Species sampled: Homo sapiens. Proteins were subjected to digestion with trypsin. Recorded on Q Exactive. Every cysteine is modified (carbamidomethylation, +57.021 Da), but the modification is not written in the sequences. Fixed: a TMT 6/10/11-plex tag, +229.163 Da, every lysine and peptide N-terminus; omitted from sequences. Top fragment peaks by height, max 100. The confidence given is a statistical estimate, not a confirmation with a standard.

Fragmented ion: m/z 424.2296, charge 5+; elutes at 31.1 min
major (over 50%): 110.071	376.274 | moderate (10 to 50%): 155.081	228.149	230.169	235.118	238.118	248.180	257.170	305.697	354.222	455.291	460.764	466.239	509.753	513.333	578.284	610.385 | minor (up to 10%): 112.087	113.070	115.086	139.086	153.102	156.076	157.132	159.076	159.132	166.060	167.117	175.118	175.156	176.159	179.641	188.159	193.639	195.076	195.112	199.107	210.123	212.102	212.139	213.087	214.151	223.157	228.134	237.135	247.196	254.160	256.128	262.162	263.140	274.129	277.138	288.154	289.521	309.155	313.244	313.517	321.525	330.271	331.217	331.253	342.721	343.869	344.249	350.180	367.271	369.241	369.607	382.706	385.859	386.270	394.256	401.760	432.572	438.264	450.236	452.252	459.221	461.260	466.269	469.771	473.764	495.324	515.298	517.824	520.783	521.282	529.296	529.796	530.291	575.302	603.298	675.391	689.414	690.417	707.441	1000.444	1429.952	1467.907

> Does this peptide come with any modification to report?
Yes, modified as follows: phosphorylation on S2.

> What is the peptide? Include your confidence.
RS[+79.9663]PRPDHPGTPPHK
Est. probability: 99%
Also possible: -

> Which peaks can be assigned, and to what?
y1: 376.274
y2: 513.333
y2^2+: 257.170
y3: 610.385
y3^2+: 305.697
y4: 707.441
y4^2+: 354.222
y7^3+: 321.525
b1: 386.270
b1^2+: 193.639
b2^2+: 277.138
b6^2+: 509.753
b7^2+: 578.284
b7^3+: 385.859
y2-18: 495.324
y4-17: 690.417
b2-98: 455.291
b2-98^2+: 228.149
b6-98^2+: 460.764
b7-98^2+: 529.296
PG internal: 155.081
GT internal: 159.076
PP-28 internal: 167.117
PP internal: 195.112
TP internal: 199.107
PD internal: 213.087
HP internal: 235.118
PGT-18 internal: 238.118
PR internal: 254.160
PGT internal: 256.128
PGTPP internal: 450.236
PRPD internal: 466.239
PRPDH internal: 603.298
Imm-H: 110.071
Imm-R-17: 112.087
cleaved tag: 230.169
b7-98^2+ isotope: 529.796

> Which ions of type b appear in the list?
b1, b2, b6 and b7.

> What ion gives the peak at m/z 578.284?
m/z 578.284 is due to b7^2+, that is, the first 7 residues (RSPRPDH), charge 2+.

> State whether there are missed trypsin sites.
Total missed: 1 (after R1).